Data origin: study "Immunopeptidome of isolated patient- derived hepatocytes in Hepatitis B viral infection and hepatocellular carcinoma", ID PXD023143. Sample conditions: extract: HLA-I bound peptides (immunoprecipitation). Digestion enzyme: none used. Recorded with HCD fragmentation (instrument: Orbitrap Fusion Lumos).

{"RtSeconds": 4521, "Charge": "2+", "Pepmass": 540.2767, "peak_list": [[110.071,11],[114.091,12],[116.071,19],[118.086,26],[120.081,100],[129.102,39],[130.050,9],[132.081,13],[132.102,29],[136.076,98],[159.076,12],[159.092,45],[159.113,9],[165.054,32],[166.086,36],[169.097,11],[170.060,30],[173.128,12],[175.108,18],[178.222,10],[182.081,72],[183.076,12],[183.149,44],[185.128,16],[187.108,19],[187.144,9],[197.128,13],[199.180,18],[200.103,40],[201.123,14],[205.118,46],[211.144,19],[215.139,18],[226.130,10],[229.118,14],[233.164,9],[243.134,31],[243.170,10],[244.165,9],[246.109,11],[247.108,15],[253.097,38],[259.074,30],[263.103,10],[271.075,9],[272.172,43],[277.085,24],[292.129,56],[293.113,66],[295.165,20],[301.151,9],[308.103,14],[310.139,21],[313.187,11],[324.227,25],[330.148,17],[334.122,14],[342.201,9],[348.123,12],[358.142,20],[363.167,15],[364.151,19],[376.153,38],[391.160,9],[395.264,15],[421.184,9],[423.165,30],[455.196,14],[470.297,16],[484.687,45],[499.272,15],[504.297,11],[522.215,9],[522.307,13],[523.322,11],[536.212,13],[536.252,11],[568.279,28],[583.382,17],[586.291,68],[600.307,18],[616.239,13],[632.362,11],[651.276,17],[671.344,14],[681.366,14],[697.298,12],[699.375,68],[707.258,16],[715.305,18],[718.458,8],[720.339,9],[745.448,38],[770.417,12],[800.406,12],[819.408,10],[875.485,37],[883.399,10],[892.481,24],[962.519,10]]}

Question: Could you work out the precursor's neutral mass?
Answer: It is 1078.539 Da, since (m/z − 1.00728) × 2 gives that value.

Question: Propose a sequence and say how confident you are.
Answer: {"EM[Oxidation]VPIIAQY": "99%"}

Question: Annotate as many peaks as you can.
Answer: 182.081: y1 +Y, 310.139: y2 +Q, 277.085: b2 +EM[Oxidation], 376.153: b3 +V, 586.291: b5 +PI, 699.375: b6 +I, 770.417: b7 +A, 292.129: y2-H2O, 293.113: y2-NH3, 363.167: y3-H2O, 364.151: y3-NH3, 259.074: b2-H2O, 358.142: b3-H2O, 455.196: b4-H2O, 568.279: b5-H2O, 681.366: b6-H2O, 313.187: int. IAQ, 324.227: int. PII, 395.264: int. PIIA, 523.322: int. PIIAQ, 136.076: immonium Y

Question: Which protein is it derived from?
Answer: Cytochrome P450 3A4 (CYP3A4, P08684), residues 144 to 152; it is shared, with other genes numbering 1.

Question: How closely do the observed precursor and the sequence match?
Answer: The m/z should be 540.2757 in theory, so the error is +1.8 ppm.

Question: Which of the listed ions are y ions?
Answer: y1 and y2.

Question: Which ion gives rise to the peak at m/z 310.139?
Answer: The ion y2 gives the peak at m/z 310.139; it corresponds to the last 2 residues (QY), charge 1+.